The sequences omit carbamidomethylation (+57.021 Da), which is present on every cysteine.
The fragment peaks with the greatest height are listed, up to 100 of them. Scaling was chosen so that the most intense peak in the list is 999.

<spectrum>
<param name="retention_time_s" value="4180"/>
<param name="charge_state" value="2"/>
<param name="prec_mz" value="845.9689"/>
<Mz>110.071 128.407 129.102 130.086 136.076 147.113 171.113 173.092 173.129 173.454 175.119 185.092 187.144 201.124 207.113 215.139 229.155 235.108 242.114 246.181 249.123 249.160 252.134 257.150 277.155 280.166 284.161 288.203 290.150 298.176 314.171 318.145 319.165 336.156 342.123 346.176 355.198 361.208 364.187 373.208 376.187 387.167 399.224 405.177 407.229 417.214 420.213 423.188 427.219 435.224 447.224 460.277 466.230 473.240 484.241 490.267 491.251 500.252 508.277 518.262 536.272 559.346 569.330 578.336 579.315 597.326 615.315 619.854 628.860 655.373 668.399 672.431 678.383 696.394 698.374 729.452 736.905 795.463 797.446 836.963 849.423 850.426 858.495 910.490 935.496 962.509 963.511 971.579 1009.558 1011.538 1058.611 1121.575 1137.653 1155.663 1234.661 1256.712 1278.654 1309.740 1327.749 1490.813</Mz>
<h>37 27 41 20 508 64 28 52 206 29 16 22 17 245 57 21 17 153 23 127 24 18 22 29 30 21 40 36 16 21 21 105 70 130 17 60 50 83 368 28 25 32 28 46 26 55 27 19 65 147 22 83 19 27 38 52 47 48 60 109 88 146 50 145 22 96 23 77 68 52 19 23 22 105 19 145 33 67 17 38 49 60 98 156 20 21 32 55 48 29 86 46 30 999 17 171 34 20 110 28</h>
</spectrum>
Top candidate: SLYATPSLEGIVVDVK
Match probability: 99%
Chemical formula: C77H127N17O25
Share of listed intensity explained: 77%
Cleavages seen: 14 of 15
From protein: DNA-directed RNA polymerase subunit beta (rpoB, A0AA86AJL6)
Residues: 930-945
Species: Sulfurospirillum multivorans
Order taken from the database: S1-L2
What each peak is:
y_1-H2O: 129.10
y_1-NH3: 130.09
imm. Y: 136.08
y_1: 147.11
int(GI): 171.11
int(AT): 173.09
a_2: 173.13
int(PS): 185.09
b_2: 201.12
int(YA-CO): 207.11
y_2-NH3: 229.16
int(YA): 235.11
y_2: 246.18
int(LY-CO): 249.16
int(LY): 277.16
int(PSL-H2O): 280.17
int(PSL): 298.18
int(VVD): 314.17
int(YAT-H2O): 318.15
int(YAT): 336.16
b_3-H2O: 346.18
y_3: 361.21
b_3: 364.19
int(TPSL): 399.22
a_4: 407.23
b_4-H2O: 417.21
int(PSLE): 427.22
b_4: 435.22
y_4: 460.28
int(PSLEG): 484.24
a_5: 508.28
b_5-H2O: 518.26
b_5: 536.27
y_5: 559.35
y_11-H2O(2+): 569.33
y_11(2+): 578.34
int(PSLEGI): 597.33
b_6-H2O: 615.32
y_12-H2O(2+): 619.85
y_12(2+): 628.86
y_13-H2O(2+): 655.37
y_6: 672.43
y_7: 729.45
y_14-H2O(2+): 736.91
parent-H2O(2+): 836.96
y_8: 858.50
y_9: 971.58
y_10: 1058.61
y_11-H2O: 1137.65
y_11: 1155.66
y_12: 1256.71
y_13-H2O: 1309.74
y_13: 1327.75
y_14: 1490.81

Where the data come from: Organisms in this study: Sulfurospirillum multivorans and Sulfurospirillum cavolei NBRC 109482. Sample conditions: material: cells; extract: crude extract, short SDS gel cleanup. enzyme=trypsin. How were the spectra acquired? On Orbitrap Fusion, using HCD.